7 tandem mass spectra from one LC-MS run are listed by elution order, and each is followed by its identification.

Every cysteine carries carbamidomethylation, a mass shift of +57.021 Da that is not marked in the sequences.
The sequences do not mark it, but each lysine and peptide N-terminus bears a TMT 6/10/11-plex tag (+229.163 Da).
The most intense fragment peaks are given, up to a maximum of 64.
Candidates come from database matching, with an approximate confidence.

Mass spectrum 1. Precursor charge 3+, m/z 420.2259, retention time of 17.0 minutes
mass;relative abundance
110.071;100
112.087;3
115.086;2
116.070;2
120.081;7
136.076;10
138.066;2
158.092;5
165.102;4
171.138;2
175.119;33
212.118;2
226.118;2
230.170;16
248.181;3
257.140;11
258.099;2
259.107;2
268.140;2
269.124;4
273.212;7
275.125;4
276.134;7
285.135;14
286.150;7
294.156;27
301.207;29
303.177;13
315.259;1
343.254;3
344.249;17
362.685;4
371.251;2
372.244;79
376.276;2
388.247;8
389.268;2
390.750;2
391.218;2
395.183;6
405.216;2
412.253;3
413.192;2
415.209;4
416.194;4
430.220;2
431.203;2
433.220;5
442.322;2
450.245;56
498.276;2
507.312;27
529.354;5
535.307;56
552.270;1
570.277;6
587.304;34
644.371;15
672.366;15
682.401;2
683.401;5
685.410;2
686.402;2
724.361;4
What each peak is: y1 (175.12), y2 (303.18), y3 (450.25), y4 (587.30), y4^2+ (294.16), y5 (724.36), y5^2+ (362.69), b1 (301.21), b2 (372.24), b3 (535.31), b4 (672.37), b5^2+ (405.22), y1-NH3 (158.09), y2-NH3 (286.15), y3-NH3 (433.22), y4-NH3 (570.28), a1 (273.21), a2 (344.25), a3 (507.31), a4 (644.37), HF-CO internal (257.14), HH internal (275.13), FQ internal (276.13), HF internal (285.14), HFQ internal (413.19), immonium H (110.07), immonium R-NH3 (112.09), immonium F (120.08), immonium Y (136.08), tag ion (230.17)
Peptide: AAYHHFQR
Conf.: 99%
Lower-ranked matches: n/a
Bonds covered: 7 of 7

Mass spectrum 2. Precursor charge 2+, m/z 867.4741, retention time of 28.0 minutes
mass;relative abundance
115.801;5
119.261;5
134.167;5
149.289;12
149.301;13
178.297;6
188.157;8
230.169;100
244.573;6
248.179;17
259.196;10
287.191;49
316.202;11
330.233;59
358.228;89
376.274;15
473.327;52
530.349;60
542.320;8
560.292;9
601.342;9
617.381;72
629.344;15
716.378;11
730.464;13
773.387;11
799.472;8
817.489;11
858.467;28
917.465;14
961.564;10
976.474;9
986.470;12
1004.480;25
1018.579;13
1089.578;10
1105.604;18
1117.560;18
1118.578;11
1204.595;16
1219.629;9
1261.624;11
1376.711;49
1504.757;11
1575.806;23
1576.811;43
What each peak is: y1 (376.27), y2 (473.33), y3 (530.35), y4 (617.38), y5 (730.46), y6 (817.49), y9 (1018.58), y10 (1105.60), y13 (1376.71), b1 (287.19), b2 (358.23), b4 (542.32), b5 (629.34), b6 (716.38), b7 (773.39), b10 (1004.48), b11 (1117.56), b12 (1204.60), b13 (1261.62), b10-H2O (986.47), a1 (259.20), a2 (330.23), a11 (1089.58), precursor-H2O^2+ (858.47), tag ion (230.17)
Peptide: GAPSSSGGSSISGPK
Conf.: 99%
Lower-ranked matches: n/a
Bonds covered: 12 of 14

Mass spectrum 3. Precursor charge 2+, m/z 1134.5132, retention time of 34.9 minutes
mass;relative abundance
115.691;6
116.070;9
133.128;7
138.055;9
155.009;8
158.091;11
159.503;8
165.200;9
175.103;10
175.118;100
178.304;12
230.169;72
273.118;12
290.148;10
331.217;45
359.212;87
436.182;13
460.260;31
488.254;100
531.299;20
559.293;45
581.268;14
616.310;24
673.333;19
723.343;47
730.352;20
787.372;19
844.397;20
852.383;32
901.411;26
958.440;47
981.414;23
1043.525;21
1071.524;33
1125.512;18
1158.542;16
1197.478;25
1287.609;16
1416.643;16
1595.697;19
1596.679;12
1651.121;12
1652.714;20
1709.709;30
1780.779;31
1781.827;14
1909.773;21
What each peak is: y1 (175.12), y2 (290.15), y4 (581.27), y6 (723.34), y7 (852.38), y8 (981.41), y16 (1595.70), y17 (1652.71), y18 (1709.71), y19 (1780.78), b1 (359.21), b2 (488.25), b3 (559.29), b4 (616.31), b5 (673.33), b6 (730.35), b7 (787.37), b8 (844.40), b9 (901.41), b10 (958.44), b11 (1071.52), b12 (1158.54), b13 (1287.61), b14 (1416.64), y1-NH3 (158.09), y2-NH3 (273.12), y3-NH3 (436.18), a1 (331.22), a2 (460.26), a3 (531.30), a11 (1043.53), precursor-H2O^2+ (1125.51), tag ion (230.17)
Peptide: EEAGGGGGGGISEEEAAQYDR
Conf.: 99%
Lower-ranked matches: n/a
Bonds covered: 18 of 20

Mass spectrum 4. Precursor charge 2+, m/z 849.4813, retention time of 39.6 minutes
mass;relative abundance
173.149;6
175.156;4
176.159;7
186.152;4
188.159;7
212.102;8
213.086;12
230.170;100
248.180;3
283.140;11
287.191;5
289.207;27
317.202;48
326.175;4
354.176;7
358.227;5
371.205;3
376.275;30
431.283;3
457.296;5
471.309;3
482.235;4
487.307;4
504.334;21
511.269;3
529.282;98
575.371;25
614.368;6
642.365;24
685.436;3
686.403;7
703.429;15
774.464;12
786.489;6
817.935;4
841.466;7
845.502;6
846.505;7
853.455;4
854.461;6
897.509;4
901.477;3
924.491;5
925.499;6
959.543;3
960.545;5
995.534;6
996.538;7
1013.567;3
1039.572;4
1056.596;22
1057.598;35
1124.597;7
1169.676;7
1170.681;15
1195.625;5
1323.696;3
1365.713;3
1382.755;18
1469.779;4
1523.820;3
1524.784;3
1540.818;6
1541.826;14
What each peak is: y1 (376.28), y2 (504.33), y3 (575.37), y4 (703.43), y5 (774.46), y6 (845.50), y7 (959.54), y8 (1056.60), y9 (1169.68), b1 (317.20), b3 (529.28), b4 (642.37), b6 (853.46), b7 (924.49), b8 (995.53), y2-NH3 (487.31), y4-NH3 (686.40), y8-NH3 (1039.57), b3-H2O (511.27), a1 (289.21), a4 (614.37), PN internal (212.10), PD internal (213.09), PNA internal (283.14), PNAA internal (354.18), PNAAQ internal (482.24), tag ion (230.17), b8 iso1 (996.54)
Peptide: SPDLPNAAQAQK
Conf.: 99%
Lower-ranked matches: n/a
Bonds covered: 10 of 11

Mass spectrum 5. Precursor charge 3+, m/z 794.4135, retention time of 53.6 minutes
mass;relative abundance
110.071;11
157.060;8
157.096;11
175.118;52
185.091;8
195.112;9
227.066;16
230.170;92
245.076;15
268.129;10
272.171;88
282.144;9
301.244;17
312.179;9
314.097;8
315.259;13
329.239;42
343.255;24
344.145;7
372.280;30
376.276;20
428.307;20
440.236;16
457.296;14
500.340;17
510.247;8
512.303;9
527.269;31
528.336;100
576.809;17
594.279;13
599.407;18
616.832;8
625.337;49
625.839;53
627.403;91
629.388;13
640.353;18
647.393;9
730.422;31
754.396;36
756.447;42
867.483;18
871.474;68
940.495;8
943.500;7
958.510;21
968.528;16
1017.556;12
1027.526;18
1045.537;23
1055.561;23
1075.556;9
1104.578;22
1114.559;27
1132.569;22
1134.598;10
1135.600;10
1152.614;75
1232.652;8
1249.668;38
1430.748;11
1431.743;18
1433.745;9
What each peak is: y1 (175.12), y2 (312.18), y4 (440.24), y5 (527.27), y6 (640.35), y7 (754.40), y8 (867.48), y9 (968.53), y10 (1055.56), y11 (1152.61), y11^2+ (576.81), y12 (1249.67), y12^2+ (625.34), b1 (343.26), b3 (457.30), b4 (528.34), b5 (627.40), b6 (756.45), b7 (871.47), b8 (958.51), b9 (1045.54), b10 (1132.57), y5-NH3 (510.25), y11-H2O (1134.60), b8-H2O (940.50), b9-H2O (1027.53), b10-H2O (1114.56), a1 (315.26), a2 (372.28), a4 (500.34), a5 (599.41), a10 (1104.58), SP-CO internal (157.10), SP internal (185.09), PP internal (195.11), ED-H2O internal (227.07), ED internal (245.08), SPP internal (282.14), VED internal (344.15), immonium H (110.07), tag ion (230.17), y12^2+ iso1 (625.84), y11-H2O iso1 (1135.60)
Peptide: LGGAVEDSSSPPSTLNLSGAHR
Conf.: 99%
Lower-ranked matches: n/a
Bonds covered: 19 of 21

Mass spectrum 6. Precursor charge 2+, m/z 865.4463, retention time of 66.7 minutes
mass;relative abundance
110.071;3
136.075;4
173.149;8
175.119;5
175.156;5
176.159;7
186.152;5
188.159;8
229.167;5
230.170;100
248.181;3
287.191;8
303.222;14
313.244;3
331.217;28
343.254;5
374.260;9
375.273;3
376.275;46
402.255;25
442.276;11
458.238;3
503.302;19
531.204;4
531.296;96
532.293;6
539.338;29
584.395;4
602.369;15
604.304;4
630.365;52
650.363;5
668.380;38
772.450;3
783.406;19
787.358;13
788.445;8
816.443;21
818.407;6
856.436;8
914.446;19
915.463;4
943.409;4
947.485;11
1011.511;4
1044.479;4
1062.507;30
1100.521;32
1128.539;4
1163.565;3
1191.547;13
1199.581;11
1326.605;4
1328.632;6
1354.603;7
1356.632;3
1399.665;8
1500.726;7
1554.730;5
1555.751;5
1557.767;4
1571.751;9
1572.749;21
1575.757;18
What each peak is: y1 (376.28), y2 (539.34), y3 (668.38), y4 (783.41), y5 (914.45), y6 (1100.52), y7 (1199.58), y8 (1328.63), y9 (1399.67), b1 (331.22), b2 (402.26), b3 (531.30), b4 (630.37), b5 (816.44), b6 (947.49), b7 (1062.51), b8 (1191.55), b9 (1354.60), y3-H2O (650.36), a1 (303.22), a2 (374.26), a3 (503.30), a4 (602.37), a5 (788.45), precursor-H2O^2+ (856.44), immonium Y (136.08), tag ion (230.17)
Peptide: TAEVWMDEYK
Conf.: 99%
Lower-ranked matches: n/a
Bonds covered: 9 of 9

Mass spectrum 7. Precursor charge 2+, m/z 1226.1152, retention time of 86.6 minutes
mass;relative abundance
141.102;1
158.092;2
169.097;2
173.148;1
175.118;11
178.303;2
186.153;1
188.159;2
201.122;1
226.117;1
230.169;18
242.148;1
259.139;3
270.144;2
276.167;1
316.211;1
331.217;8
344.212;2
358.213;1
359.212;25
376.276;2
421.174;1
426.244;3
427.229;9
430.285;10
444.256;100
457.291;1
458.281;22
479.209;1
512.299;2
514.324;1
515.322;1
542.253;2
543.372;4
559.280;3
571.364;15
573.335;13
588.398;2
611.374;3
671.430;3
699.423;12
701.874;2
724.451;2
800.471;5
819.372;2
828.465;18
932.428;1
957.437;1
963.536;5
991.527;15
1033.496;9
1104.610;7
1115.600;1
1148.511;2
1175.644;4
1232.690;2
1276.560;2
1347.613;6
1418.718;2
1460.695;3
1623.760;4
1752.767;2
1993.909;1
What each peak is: y1 (175.12), y2 (276.17), y4 (444.26), y5 (559.28), y7 (819.37), y9 (1033.50), y10 (1148.51), y12 (1276.56), y13 (1347.61), y14 (1460.70), y15 (1623.76), b1 (359.21), b2 (458.28), b3 (571.36), b4 (699.42), b5 (828.47), b6 (991.53), b7 (1104.61), b8 (1175.64), b11 (1418.72), y1-NH3 (158.09), y2-NH3 (259.14), y4-H2O (426.24), y4-NH3 (427.23), y5-NH3 (542.25), y17-NH3^2+ (932.43), a1 (331.22), a2 (430.29), a3 (543.37), a4 (671.43), a5 (800.47), a6 (963.54), PA-CO internal (141.10), PA internal (169.10), LQ internal (242.15), PAT internal (270.14), QEY internal (421.17), tag ion (230.17)
Peptide: EVLQEYIAGADTIMEDPATR
Conf.: 99%
Lower-ranked matches: n/a
Bonds covered: 15 of 19

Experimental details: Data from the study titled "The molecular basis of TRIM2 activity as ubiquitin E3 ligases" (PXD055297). Organisms in this study: Homo sapiens and Mus musculus. Lysis, reduction/alkylation, SP3 trypsin digestion, TMT isobaric labelling, pooling, offline high pH reversed-phase fractionation; nanoLC C18 with DDA on Orbitrap Fusion Lumos, positive mode. Experimental condition: method: TMT isobaric labelling, high pH reversed-phase fractionation, nanoLC-MS/MS DDA; fraction: fraction 10. The digestion used trypsin. The technique used to fragment the peptides was HCD.